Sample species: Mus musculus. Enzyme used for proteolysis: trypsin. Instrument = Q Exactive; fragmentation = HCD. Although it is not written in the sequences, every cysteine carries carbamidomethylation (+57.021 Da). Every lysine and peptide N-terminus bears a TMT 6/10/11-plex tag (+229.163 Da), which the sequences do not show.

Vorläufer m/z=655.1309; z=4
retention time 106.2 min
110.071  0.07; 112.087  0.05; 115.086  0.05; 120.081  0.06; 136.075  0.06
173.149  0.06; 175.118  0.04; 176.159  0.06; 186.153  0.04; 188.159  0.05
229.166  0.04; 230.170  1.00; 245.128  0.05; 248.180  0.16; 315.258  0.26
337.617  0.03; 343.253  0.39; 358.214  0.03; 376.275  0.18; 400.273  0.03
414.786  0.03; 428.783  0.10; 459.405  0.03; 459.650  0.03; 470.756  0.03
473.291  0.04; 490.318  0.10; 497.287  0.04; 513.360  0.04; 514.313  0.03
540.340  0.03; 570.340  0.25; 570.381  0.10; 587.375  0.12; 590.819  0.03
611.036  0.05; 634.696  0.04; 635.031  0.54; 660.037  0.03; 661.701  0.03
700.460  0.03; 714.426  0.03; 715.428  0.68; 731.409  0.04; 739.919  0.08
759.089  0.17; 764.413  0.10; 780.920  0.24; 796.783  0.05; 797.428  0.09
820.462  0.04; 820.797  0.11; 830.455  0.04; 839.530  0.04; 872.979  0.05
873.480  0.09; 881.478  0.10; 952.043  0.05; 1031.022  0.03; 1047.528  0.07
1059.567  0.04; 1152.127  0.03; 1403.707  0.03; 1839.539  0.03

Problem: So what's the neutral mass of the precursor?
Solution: It is 2616.494 Da, since (m/z − 1.00728) × 4 gives that value.

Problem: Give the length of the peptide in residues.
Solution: Number of residues: 16.

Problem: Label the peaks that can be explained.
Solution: immonium R-NH3 = 112.087, immonium F = 120.081, immonium Y = 136.075, intact tag = 230.170, int. PF = 245.128, a1 = 315.258, b1 = 343.253, y4^2 = 358.214, y1 = 376.275, b5^2 = 428.783, y2-NH3 = 473.291, y2 = 490.318, int. PFIR = 514.313, b8^2 = 570.340, b3 = 587.375, b12^3 = 635.031, b4 = 700.460, y4 = 715.428, y8-NH3^2 = 731.409, y8^2 = 739.919, y15^3 = 759.089, int. DQYK = 764.413, y9^2 = 797.428, y5 = 830.455, b5-NH3 = 839.530, y11^2 = 881.478, b12^2 = 952.043

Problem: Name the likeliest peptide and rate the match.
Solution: IPFIRPADQYKDPQNK (secure)

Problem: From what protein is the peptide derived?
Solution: Unconventional myosin-VI (Myo6, Q64331), residues 1150 to 1165.

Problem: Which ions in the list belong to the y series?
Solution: y1, y2, y4, y5, y8, y9, y11 and y15.

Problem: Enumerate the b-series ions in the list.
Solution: b1, b3, b4, b5, b8 and b12.

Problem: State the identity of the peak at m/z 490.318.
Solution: What appears at m/z 490.318 is y2, namely the last 2 residues (NK), charge 1+.